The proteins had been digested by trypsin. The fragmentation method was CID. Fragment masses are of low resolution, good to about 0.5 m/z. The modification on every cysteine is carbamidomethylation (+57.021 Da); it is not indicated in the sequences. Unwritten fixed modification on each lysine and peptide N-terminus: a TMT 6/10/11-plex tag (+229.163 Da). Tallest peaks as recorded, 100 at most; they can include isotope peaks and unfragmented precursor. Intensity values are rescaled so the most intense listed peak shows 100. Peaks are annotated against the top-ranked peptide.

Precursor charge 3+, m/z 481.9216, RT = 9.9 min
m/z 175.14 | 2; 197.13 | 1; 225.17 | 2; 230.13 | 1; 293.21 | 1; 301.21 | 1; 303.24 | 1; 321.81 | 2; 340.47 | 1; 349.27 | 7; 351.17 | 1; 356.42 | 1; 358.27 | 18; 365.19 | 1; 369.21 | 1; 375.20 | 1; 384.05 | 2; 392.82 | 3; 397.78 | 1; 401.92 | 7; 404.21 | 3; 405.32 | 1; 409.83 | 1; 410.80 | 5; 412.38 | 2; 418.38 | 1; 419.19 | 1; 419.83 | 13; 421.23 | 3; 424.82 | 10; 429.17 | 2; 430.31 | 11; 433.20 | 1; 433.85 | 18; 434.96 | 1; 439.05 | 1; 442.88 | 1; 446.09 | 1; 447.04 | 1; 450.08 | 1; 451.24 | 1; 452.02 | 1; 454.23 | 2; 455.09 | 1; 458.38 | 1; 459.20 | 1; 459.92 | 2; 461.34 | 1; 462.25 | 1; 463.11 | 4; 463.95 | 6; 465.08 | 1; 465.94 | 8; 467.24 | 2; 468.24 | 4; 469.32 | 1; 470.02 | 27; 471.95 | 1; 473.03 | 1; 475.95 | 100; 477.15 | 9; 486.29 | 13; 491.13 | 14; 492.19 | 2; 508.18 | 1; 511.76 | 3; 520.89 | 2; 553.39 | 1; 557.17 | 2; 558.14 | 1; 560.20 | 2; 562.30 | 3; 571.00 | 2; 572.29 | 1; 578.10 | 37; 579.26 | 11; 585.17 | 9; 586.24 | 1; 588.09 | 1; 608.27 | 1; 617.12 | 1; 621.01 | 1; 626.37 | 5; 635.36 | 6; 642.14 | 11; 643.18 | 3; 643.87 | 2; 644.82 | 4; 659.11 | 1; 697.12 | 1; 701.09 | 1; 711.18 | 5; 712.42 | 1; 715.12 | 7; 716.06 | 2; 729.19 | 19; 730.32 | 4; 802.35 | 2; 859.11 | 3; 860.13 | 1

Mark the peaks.
175.14 (y1) | 404.21 (y3) | 491.13 (y4) | 578.10 (y5) | 715.12 (y6) | 358.27 (y6 2+) | 859.11 (y8) | 430.31 (y8 2+) | 486.29 (b4) | 585.17 (b5) | 642.14 (b6) | 729.19 (b7) | 433.85 (b8 2+) | 635.36 (b12 2+) | 424.82 (b8-H2O 2+) | 475.95 (prec-H2O 3+) | 405.32 (y3 isotope) | 492.19 (y4 isotope) | 579.26 (y5 isotope) | 586.24 (b5 isotope) | 643.18 (b6 isotope) | 716.06 (y6 isotope) | 730.32 (b7 isotope) | 860.13 (y8 isotope)

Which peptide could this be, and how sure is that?
AGAGVGSHSSTQR - 99%

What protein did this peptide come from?
Neurexin-2 (Nrxn2, E9Q7X7), residues 538 to 550; number of other genes with the same peptide: 1.

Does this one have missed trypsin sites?
None were missed.

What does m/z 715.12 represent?
The ion y6 accounts for m/z 715.12: the last 6 residues (HSSTQR), charge 1+.

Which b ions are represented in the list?
b4, b5, b6, b7, b8 and b12.